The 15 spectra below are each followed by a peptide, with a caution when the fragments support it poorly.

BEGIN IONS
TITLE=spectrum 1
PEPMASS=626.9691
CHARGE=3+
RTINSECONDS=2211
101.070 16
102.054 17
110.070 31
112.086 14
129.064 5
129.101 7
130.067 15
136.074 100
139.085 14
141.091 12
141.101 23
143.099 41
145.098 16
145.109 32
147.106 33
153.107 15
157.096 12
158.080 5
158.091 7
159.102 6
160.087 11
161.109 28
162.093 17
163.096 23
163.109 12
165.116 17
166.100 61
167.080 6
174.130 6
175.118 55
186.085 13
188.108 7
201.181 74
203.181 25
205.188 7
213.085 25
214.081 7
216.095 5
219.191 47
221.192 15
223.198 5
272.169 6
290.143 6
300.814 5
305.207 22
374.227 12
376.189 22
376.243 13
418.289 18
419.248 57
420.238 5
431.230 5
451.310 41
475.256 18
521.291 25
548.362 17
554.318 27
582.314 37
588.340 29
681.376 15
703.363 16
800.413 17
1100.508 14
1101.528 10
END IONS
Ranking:
* [iTRAQ8plex]-NYVSGSS[Phospho]PDLVSNR (confidence 60%)
* [iTRAQ8plex]-NYVS[Phospho]GSSPDLVSNR (confidence 25%)
* [iTRAQ8plex]-NYVSGS[Phospho]SPDLVSNR (confidence 15%)
Source protein: protein-tyrosine-phosphatase (Pez, Q9V3V3)
Marked peaks, taking the likeliest candidate: 112.086: immonium R-17 | 136.074: immonium Y | 158.091: y1-17 | 175.118: y1 | 305.207: whole tag | 376.189: y3 | 419.248: b1 | 475.256: y4 | 554.318: a2 | 582.314: b2 | 588.340: y5 | 681.376: b3 | 703.363: y6 | 800.413: y7 | 1100.508: y11-98

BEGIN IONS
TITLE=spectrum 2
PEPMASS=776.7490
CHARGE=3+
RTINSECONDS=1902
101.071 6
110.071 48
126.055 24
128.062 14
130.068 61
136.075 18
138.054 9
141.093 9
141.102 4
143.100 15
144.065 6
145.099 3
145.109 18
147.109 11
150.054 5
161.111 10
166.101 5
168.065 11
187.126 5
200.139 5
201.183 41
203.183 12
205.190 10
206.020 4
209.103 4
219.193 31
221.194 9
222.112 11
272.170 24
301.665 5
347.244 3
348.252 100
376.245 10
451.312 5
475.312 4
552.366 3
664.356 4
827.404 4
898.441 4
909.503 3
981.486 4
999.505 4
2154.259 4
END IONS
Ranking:
* [iTRAQ8plex]-TSGNYATVIAHNQDTK[iTRAQ8plex] (confidence 90%)
Mods: an iTRAQ 8-plex tag on the N-terminus and an iTRAQ 8-plex tag on K16 | Chemical formula: C86[13C]14H162N28[15N]2O33 | Precursor mass error: -3.4 ppm | Stretches of unproven order: T1-N4, V8-H11, N12-D14
Marked peaks: 101.071: immonium Q | 110.071: immonium H | 136.075: immonium Y | 451.312: y1 | 552.366: y2 | 664.356: b4 | 827.404: b5 | 898.441: b6 | 909.503: y5 | 981.486: b7-18 | 999.505: b7

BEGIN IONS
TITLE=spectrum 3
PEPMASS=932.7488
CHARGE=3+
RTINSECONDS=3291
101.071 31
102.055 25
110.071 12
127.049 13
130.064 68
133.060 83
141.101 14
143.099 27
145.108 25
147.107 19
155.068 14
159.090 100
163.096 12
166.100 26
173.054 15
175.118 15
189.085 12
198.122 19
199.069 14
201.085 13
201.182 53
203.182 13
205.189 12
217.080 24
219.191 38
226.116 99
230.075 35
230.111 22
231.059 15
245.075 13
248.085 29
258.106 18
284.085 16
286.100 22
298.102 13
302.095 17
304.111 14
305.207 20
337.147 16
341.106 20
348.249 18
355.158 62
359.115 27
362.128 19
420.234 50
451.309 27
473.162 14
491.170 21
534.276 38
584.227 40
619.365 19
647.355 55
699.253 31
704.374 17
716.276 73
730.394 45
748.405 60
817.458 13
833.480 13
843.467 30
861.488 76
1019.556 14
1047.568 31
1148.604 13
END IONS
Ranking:
* [iTRAQ8plex]-DNLTLWTSDTQGDEAEPQEGGDN (confidence 99%)
Mods: an iTRAQ 8-plex tag on the N-terminus | Chemical formula: C108[13C]7H174N31[15N]O49 | Precursor mass error: -2.4 ppm | Source protein: 14-3-3 protein zeta (14-3-3zeta, P29310) | Stretches of unproven order: S8-E16, P17-Q18
Marked peaks: 101.071: immonium Q | 102.055: immonium E | 133.060: y1 | 159.090: immonium W | 173.054: internal GD | 189.085: internal TS | 198.122: internal PQ-28 | 199.069: internal DT-18 | 201.085: internal EA | 217.080: internal DT | 226.116: internal PQ | 230.075: y2-18 | 230.111: internal TQ | 231.059: y2-17 | 245.075: internal DE | 248.085: y2 | 258.106: internal QE | 284.085: internal GDE-18 | 286.100: internal TSD-18 | 302.095: internal GDE | 304.111: internal TSD | 305.207: whole tag | 337.147: internal EPQ-18 | 355.158: internal EPQ | 359.115: internal EGGD | 362.128: y4 | 420.234: b1 | 473.162: y5-18 | 491.170: y5 | 534.276: b2 | 584.227: internal PQEGGD | 619.365: a3 | 647.355: b3 | 699.253: y7-17 | 716.276: y7 | 730.394: b4-18 | 748.405: b4 | 843.467: b5-18 | 861.488: b5 | 1047.568: b6 | 1148.604: b7

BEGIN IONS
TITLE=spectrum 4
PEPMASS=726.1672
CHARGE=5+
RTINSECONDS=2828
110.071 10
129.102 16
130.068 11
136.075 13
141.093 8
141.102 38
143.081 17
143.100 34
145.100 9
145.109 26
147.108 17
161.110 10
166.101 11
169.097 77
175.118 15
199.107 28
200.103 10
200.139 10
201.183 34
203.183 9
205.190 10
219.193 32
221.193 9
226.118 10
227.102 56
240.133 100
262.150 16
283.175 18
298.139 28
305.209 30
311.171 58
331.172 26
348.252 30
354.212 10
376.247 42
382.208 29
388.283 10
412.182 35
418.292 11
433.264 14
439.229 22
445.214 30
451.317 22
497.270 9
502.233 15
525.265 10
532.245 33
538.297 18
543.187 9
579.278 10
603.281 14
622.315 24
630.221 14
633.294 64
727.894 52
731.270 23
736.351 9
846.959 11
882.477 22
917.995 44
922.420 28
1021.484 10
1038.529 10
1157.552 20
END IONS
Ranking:
* [iTRAQ8plex]-AMDGGADVK[iTRAQ8plex]PAAAAPAAAAGVPEANITSGGS[Phospho]SR (confidence 90%)
* [iTRAQ8plex]-AMDGGADVK[iTRAQ8plex]PAAAAPAAAAGVPEANITSGGSS[Phospho]R (confidence 10%)
Mods: an iTRAQ 8-plex tag on the N-terminus, an iTRAQ 8-plex tag on K9 and phosphorylation on S31 | Chemical formula: C135[13C]14H249N44[15N]2O54PS | Precursor mass error: -0.7 ppm | Source protein: Fatty acid synthase (FASN1, B7Z001) | Stretches of unproven order: M2-D3, A6-D7, K9-A12, P15-I26, G29-S31
Marked peaks, taking the likeliest candidate: 175.118: y1 | 200.103: internal AAG | 240.133: internal PAA | 262.150: y2 | 298.139: internal PEA | 305.209: whole tag | 311.171: internal PAAA | 331.172: y3-98 | 348.252: a1 | 376.247: b1 | 382.208: internal PAAAA | 412.182: internal PEAN | 439.229: internal PAAAAG | 445.214: y5-98 | 525.265: internal PEANI | 532.245: y6-98 | 543.187: y5 | 579.278: y12-98^2+ | 622.315: b3 | 630.221: y6 | 633.294: y7-98 | 731.270: y7 | 736.351: b5 | 846.959: b12^2+ | 882.477: b13^2+ | 917.995: b14^2+ | 922.420: b7 | 1021.484: b8 | 1038.529: y24-98^2+ | 1157.552: y12-98

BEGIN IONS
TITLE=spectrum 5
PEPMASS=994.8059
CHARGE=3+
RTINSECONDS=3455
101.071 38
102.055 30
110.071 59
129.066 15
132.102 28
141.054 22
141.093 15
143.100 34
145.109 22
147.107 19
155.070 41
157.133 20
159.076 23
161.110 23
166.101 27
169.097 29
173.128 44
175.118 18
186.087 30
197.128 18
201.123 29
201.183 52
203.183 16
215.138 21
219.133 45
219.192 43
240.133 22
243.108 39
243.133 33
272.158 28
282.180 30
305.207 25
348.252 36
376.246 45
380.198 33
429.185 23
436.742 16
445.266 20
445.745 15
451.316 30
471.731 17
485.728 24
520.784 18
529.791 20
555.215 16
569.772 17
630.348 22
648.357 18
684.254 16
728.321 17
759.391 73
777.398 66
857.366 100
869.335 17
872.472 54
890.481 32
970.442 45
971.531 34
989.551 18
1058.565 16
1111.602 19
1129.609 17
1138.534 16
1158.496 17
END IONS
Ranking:
* [iTRAQ8plex]-AS[Phospho]GQEIVSALEGGQLSTNDHENAASI (confidence 90%)
Mods: an iTRAQ 8-plex tag on the N-terminus and phosphorylation on S2 | Chemical formula: C113[13C]7H197N35[15N]O50P | Precursor mass error: +1.2 ppm | Source protein: AT22194p (Dmel\CG5217, Q9VDY4) | Stretches of unproven order: S2-Q4, V7-L15, S16-A24
Marked peaks: 101.071: immonium Q | 102.055: immonium E | 110.071: immonium H | 132.102: y1 | 201.123: y2-18 | 219.133: y2 | 243.108: internal GGQ | 272.158: y3-18 | 348.252: a1 | 376.246: b1 | 445.266: b2-98 | 630.348: b4-98 | 728.321: b4 | 759.391: b5-98 | 857.366: b5 | 872.472: b6-98 | 970.442: b6 | 971.531: b7-98 | 1058.565: b8-98 | 1129.609: b9-98 | 1138.534: b8-18 | 1158.496: y11

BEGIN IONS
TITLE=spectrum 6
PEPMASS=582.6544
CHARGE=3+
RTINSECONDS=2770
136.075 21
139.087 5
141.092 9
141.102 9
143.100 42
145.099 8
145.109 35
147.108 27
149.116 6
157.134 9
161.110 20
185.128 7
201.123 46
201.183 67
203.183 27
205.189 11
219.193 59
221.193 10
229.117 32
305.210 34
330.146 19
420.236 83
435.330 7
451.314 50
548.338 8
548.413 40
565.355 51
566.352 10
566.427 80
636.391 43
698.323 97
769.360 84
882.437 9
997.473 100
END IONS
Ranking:
* [iTRAQ8plex]-DYDALDIANK[iTRAQ8plex] (confidence 99%)
Mods: an iTRAQ 8-plex tag on the N-terminus and an iTRAQ 8-plex tag on K10 | Chemical formula: C63[13C]14H124N18[15N]2O25 | Precursor mass error: -2.5 ppm | Source protein: IP17216p (RpL23a, A1A6X4) | Stretches of unproven order: Y2-D3
Marked peaks: 136.075: immonium Y | 157.134: internal AL-28 | 185.128: internal AL | 201.123: internal LD-28 | 229.117: internal LD | 305.210: whole tag | 420.236: b1 | 451.314: y1 | 565.355: y2 | 636.391: y3 | 698.323: b3 | 769.360: b4 | 882.437: b5 | 997.473: b6

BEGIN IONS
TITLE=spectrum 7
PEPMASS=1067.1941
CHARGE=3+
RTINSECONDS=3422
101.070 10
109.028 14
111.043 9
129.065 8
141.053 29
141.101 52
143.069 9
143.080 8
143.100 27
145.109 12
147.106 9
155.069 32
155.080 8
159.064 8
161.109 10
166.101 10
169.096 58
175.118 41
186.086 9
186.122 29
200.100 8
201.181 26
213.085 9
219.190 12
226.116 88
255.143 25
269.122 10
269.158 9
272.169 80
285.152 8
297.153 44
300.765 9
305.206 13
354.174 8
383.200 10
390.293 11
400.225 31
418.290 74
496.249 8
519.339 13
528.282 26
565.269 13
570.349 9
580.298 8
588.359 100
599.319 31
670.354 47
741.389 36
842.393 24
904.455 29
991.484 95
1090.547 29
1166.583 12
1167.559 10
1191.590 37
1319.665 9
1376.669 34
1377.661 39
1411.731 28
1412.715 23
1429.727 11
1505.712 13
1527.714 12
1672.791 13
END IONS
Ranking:
* [iTRAQ8plex]-LTS[Phospho]PPTANVFDPAGAGGATVSYAAAQQPR (confidence 95%)
Mods: an iTRAQ 8-plex tag on the N-terminus and phosphorylation on S3 | Chemical formula: C130[13C]7H216N38[15N]O47P | Precursor mass error: -1.5 ppm | Source protein: La-related protein Larp4B (Larp4B, Q9I7T7) | Stretches of unproven order: S3-N8, V9-F10, P12-A15, G17-A18
Marked peaks: 101.070: immonium Q | 129.065: internal AG | 141.101: internal PA-28 | 143.080: internal AA | 169.096: internal PA | 175.118: y1 | 186.086: internal AN | 200.100: internal AQ | 213.085: internal DP | 226.116: internal QP | 255.143: y2-17 | 272.169: y2 | 285.152: internal ANV | 297.153: internal PAGA | 354.174: internal QQP | 383.200: y3-17 | 390.293: a1 | 400.225: y3 | 418.290: b1 | 496.249: y9^2+ | 519.339: b2 | 528.282: y4 | 580.298: internal PPTANV | 588.359: b3-98 | 599.319: y5 | 670.354: y6 | 741.389: y7 | 904.455: y8 | 991.484: y9 | 1090.547: y10 | 1166.583: b8 | 1191.590: y11 | 1319.665: y13 | 1376.669: y14 | 1377.661: y14 13C | 1412.715: b10 | 1429.727: y15-18 | 1527.714: b11 | 1672.791: y18

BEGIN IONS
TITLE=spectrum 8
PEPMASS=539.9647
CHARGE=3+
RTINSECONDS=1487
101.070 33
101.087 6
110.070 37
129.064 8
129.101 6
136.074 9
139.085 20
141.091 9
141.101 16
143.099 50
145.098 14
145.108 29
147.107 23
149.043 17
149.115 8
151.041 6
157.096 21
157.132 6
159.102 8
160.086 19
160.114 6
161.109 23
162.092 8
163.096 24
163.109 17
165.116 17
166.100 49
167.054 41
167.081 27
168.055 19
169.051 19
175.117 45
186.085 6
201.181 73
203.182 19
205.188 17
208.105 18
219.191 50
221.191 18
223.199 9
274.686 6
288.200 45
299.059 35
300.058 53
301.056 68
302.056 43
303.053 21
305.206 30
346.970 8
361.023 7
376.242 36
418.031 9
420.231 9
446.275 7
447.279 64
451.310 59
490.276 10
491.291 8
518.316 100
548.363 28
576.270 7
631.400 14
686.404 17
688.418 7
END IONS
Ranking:
* [iTRAQ8plex]-AAAIGQSS[Phospho]PK[iTRAQ8plex] (confidence 70%)
* [iTRAQ8plex]-AAAIGQS[Phospho]SPK[iTRAQ8plex] (confidence 30%)
Marked peaks, taking the likeliest candidate: 101.070: immonium Q | 274.686: y2^2+ | 305.206: whole tag | 376.242: b1 | 447.279: b2 | 451.310: y1 | 518.316: b3 | 548.363: y2 | 631.400: b4 | 688.418: b5

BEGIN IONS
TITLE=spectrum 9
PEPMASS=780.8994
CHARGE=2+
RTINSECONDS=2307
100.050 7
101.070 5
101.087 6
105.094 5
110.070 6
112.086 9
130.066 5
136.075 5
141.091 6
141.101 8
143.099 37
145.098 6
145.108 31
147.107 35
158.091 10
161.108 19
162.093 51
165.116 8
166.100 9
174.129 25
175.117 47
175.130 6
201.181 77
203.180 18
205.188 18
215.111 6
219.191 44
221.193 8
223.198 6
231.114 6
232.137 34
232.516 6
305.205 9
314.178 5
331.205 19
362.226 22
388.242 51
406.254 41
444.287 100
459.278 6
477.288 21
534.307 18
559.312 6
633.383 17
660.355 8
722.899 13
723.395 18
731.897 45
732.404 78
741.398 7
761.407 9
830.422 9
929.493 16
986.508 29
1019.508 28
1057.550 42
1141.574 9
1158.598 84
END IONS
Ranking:
* [iTRAQ8plex]-TAGVS[Phospho]TTDLVGR (confidence 85%)
* [iTRAQ8plex]-TAGVST[Phospho]TDLVGR (confidence 10%)
Mods: an iTRAQ 8-plex tag on the N-terminus and phosphorylation on S5 | Chemical formula: C55[13C]7H110N18[15N]O25P | Precursor mass error: -1.3 ppm | Source protein: ethanolamine-phosphate cytidylyltransferase (Pect, Q9VK25) | Stretches of unproven order: none
Marked peaks, taking the likeliest candidate: 112.086: immonium R-17 | 158.091: y1-17 | 175.117: y1 | 215.111: y2-17 | 232.137: y2 | 314.178: y3-17 | 331.205: y3 | 406.254: b1 | 444.287: y4 | 459.278: b2-18 | 477.288: b2 | 534.307: b3 | 559.312: y5 | 633.383: b4 | 660.355: y6 | 731.897: parent-98^2+ | 732.404: parent-98^2+ 13C | 761.407: y7 | 830.422: y8-98 | 929.493: y9-98 | 986.508: y10-98 | 1019.508: b8-98 | 1057.550: y11-98

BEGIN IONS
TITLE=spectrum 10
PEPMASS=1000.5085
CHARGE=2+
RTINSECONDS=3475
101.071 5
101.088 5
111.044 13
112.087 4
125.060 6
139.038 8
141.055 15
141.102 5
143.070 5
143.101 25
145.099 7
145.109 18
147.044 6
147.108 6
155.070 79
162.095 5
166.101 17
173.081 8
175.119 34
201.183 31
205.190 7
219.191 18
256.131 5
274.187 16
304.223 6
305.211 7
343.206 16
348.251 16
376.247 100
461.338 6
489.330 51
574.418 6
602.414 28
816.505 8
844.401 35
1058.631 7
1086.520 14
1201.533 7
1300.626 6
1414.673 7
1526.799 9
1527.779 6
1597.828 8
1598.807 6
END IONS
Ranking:
* [iTRAQ8plex]-AILVDLEPGTMDS[Phospho]VR (confidence 98%)
Mods: an iTRAQ 8-plex tag on the N-terminus and phosphorylation on S13 | Chemical formula: C76[13C]7H143N21[15N]O30PS | Precursor mass error: +1.0 ppm | Source protein: Tubulin beta-2 chain (betaTub85D, P61857) | Stretches of unproven order: V4-D5, L6-E7, P8-S13
Marked peaks: 112.087: immonium R-17 | 175.119: y1 | 274.187: y2 | 305.211: whole tag | 343.206: y3-98 | 348.251: a1 | 376.247: b1 | 461.338: a2 | 489.330: b2 | 574.418: a3 | 602.414: b3 | 816.505: b5 | 844.401: y8-98 | 1058.631: b7 | 1086.520: y10-98 | 1201.533: y11-98 | 1300.626: y12-98

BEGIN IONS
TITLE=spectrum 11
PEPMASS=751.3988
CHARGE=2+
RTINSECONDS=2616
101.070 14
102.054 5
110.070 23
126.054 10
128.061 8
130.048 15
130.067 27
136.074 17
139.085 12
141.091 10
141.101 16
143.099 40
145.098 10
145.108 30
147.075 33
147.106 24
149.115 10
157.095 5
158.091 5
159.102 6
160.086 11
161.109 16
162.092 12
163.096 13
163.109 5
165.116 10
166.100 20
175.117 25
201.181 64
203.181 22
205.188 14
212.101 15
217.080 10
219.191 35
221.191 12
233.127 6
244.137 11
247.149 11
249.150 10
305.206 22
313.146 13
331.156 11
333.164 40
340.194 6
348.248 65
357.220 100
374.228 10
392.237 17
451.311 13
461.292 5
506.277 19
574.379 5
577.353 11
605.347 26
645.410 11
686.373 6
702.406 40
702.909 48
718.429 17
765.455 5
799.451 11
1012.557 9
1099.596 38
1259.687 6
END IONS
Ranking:
* [iTRAQ8plex]-SNVIITDIS[Phospho]R (confidence 98%)
Mods: an iTRAQ 8-plex tag on the N-terminus and phosphorylation on S9 | Chemical formula: C54[13C]7H109N17[15N]O23P | Precursor mass error: -1.7 ppm | Stretches of unproven order: N2-V3, I5-S9
Marked peaks: 158.091: y1-17 | 175.117: y1 | 244.137: y2-98 | 357.220: y3-98 | 392.237: b1 | 577.353: a3 | 605.347: b3 | 686.373: y6-98 | 702.406: parent-98^2+ | 702.909: parent-98^2+ 13C | 718.429: b4

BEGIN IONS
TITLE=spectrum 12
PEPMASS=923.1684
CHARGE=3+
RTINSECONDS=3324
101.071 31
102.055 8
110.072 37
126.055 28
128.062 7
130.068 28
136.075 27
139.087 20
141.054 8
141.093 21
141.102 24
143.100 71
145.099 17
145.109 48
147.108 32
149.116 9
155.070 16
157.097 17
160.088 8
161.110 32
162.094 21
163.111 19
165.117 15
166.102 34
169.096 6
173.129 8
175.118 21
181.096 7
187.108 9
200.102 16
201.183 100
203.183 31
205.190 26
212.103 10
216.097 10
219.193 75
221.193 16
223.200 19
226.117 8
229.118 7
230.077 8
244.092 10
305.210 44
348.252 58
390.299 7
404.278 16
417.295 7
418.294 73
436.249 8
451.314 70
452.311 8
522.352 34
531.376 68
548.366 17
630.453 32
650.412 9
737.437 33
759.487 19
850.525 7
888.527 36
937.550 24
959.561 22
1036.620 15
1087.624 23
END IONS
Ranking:
* [iTRAQ8plex]-LIVEEAQNDDNSVVSLSQAK[iTRAQ8plex] (confidence 99%)
Mods: an iTRAQ 8-plex tag on the N-terminus and an iTRAQ 8-plex tag on K20 | Chemical formula: C104[13C]14H199N31[15N]2O42 | Precursor mass error: -1.0 ppm | Stretches of unproven order: N8-V13
Marked peaks: 101.071: immonium Q | 102.055: immonium E | 305.210: whole tag | 390.299: a1 | 418.294: b1 | 451.314: y1 | 522.352: y2 | 531.376: b2 | 630.453: b3 | 650.412: y3 | 737.437: y4 | 759.487: b4 | 850.525: y5 | 888.527: b5 | 937.550: y6 | 959.561: b6 | 1036.620: y7 | 1087.624: b7

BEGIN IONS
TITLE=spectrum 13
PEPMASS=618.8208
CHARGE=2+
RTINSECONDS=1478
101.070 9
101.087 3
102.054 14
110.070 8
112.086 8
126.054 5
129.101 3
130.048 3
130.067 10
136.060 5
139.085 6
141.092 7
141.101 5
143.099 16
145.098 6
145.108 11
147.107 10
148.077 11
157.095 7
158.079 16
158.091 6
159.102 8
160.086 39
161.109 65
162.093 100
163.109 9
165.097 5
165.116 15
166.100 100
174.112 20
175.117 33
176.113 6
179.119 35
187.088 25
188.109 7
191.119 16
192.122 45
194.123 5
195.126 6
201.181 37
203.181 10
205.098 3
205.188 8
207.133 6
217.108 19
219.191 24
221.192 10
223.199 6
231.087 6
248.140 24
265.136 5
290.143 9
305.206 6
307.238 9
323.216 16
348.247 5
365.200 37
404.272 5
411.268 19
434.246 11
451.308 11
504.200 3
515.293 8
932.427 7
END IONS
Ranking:
* [iTRAQ8plex]-ELEAAEDR (confidence 90%)
Mods: an iTRAQ 8-plex tag on the N-terminus | Chemical formula: C44[13C]7H85N14[15N]O20 | Precursor mass error: -2.4 ppm | Source protein: Paramyosin, long form (Prm, P35415) | Stretches of unproven order: E1-E6
Marked peaks: 102.054: immonium E | 112.086: immonium R-17 | 158.091: y1-17 | 175.117: y1 | 290.143: y2

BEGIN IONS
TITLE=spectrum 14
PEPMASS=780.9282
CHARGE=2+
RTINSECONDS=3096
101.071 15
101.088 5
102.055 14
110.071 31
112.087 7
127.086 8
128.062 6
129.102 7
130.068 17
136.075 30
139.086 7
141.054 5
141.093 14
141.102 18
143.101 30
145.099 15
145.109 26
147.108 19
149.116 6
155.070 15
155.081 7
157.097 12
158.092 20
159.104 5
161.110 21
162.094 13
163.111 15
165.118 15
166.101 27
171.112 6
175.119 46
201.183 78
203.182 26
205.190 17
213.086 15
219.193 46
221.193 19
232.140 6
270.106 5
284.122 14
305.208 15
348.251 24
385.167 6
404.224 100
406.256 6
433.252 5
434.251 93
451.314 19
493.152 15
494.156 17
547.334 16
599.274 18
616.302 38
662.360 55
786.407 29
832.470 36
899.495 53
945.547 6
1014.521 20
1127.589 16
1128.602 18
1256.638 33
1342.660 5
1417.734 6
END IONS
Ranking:
* [iTRAQ8plex]-EIDIGIPDATGR (confidence 99%)
Mods: an iTRAQ 8-plex tag on the N-terminus | Chemical formula: C60[13C]7H113N18[15N]O23 | Precursor mass error: -2.8 ppm | Stretches of unproven order: P7-D8, A9-T10
Marked peaks: 102.055: immonium E | 112.087: immonium R-17 | 158.092: y1-17 | 171.112: internal IG | 175.119: y1 | 213.086: internal PD | 232.140: y2 | 284.122: internal PDA | 305.208: whole tag | 385.167: internal PDAT | 404.224: y4 | 406.256: a1 | 434.251: b1 | 547.334: b2 | 599.274: y6-17 | 616.302: y6 | 662.360: b3 | 786.407: y8 | 832.470: b5 | 899.495: y9 | 945.547: b6 | 1014.521: y10 | 1127.589: y11 | 1128.602: y11 13C

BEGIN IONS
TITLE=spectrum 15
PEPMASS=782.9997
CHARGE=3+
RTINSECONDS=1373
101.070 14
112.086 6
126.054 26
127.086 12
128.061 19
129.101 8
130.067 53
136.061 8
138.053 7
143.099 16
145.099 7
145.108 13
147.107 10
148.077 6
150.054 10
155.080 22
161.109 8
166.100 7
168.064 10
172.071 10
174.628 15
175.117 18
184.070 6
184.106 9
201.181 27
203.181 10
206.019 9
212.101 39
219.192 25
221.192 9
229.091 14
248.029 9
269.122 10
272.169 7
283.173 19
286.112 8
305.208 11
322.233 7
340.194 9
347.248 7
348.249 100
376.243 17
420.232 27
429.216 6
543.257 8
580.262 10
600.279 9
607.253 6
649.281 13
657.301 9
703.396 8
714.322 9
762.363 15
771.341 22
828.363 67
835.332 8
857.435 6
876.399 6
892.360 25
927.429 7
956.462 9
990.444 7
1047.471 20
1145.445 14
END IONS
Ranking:
* [iTRAQ8plex]-DC[Carbamidomethyl]S[Phospho]LGGGGGPGGVGGGGGGGGGGM[Oxidation]R (confidence 90%)
Mods: an iTRAQ 8-plex tag on the N-terminus, carbamidomethylation on C2, phosphorylation on S3 and oxidation on M24 | Chemical formula: C80[13C]7H144N32[15N]O37PS2 | Precursor mass error: -0.5 ppm | Source protein: CCHC-type zinc finger nucleic acid binding protein (CNBP, Q8T8R1) | Stretches of unproven order: S3-G9, P10-V13, G19-M24
Marked peaks: 112.086: immonium R-17 | 175.117: y1 | 305.208: whole tag | 420.232: b1 | 429.216: y5-64 | 543.257: y7-64 | 580.262: b2 | 600.279: y8-64 | 607.253: y7 | 649.281: b3-98 | 657.301: y9-64 | 714.322: y10-64 | 762.363: b4-98 | 771.341: y11-64 | 828.363: y12-64 | 835.332: y11 | 876.399: b6-98 | 892.360: y12 | 927.429: y13-64 | 990.444: b8-98 | 1047.471: b9-98 | 1145.445: b9

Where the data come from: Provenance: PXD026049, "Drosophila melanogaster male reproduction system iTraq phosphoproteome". This one is from Drosophila melanogaster. The protease used was trypsin. Acquisition: HCD on Q Exactive HF.